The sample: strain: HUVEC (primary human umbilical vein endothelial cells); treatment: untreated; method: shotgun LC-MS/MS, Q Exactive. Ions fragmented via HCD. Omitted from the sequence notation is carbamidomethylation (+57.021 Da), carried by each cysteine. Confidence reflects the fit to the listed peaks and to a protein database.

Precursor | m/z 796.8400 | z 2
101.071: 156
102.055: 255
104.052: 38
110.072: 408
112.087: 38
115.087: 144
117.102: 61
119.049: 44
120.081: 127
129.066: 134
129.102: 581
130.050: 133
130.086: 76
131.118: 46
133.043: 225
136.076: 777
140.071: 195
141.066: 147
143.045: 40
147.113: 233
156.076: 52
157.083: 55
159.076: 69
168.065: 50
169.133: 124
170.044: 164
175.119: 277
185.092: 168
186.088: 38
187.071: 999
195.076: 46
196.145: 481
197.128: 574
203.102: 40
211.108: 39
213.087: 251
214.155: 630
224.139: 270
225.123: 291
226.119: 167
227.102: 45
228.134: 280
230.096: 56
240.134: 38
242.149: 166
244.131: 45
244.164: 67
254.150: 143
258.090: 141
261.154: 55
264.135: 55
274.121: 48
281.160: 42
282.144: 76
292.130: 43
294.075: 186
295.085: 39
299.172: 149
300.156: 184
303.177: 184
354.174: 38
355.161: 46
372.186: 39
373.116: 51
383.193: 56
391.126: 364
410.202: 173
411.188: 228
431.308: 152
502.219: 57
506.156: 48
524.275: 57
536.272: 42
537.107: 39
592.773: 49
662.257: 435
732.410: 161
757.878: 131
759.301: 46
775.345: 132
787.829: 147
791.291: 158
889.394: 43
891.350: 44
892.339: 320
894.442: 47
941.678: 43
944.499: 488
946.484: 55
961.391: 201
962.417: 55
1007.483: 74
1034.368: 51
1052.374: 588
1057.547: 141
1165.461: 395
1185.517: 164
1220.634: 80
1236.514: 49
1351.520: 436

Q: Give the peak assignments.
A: 294.075 [y2] | 391.126 [y3] | 506.156 [y4] | 662.257 [y5] | 791.291 [y6] | 892.339 [y7] | 1052.374 [y8] | 1165.461 [y9] | 1351.520 [y11] | 242.149 [b2] | 299.172 [b3] | 373.116 [y3-H2O] | 1034.368 [y8-H2O] | 224.139 [b2-H2O] | 225.123 [b2-NH3] | 281.160 [b3-H2O] | 282.144 [b3-NH3] | 410.202 [b4-H2O] | 411.188 [b4-NH3] | 524.275 [b5-NH3] | 1185.517 [b10-NH3] | 592.773 [b10-H2O^2+] | 101.071 [a1] | 214.155 [a2] | 787.829 [p-H2O^2+] | 300.156 [int(LGE)] | 102.055 [E immonium] | 112.087 [R-NH3 immonium] | 133.043 [C(cam) immonium]

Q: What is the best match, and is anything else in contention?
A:
1. QLGELCTERDPCD (prob. 99%)